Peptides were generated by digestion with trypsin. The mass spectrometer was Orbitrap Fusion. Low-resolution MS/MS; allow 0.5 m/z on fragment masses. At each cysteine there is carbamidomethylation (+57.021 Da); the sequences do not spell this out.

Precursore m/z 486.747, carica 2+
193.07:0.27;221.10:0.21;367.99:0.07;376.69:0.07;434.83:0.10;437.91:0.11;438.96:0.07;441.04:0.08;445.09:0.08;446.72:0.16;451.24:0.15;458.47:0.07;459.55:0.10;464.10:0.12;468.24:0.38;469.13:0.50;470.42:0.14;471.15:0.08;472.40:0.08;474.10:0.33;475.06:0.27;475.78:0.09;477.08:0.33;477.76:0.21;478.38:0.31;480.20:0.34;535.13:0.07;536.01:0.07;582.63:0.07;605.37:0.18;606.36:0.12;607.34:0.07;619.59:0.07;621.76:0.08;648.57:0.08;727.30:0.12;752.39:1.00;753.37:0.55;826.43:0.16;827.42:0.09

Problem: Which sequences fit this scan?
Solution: GYFDLMVK (confidence 98%)

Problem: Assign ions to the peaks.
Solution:
a2: 193.07
b2: 221.10
y6++: 376.69
y7++: 458.47
p-H2O++: 477.76
y5: 605.37
b6: 727.30
y6: 752.39
y6 13C: 753.37
b7: 826.43
b7 13C: 827.42

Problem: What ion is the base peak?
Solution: At m/z 752.39 the ion is y6, which denotes the last 6 residues (FDLMVK), charge 1+.

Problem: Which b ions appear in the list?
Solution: b2, b6 and b7.

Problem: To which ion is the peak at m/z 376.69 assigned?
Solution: mz=376.69; ion=y6++; description=the last 6 residues (FDLMVK), charge 2+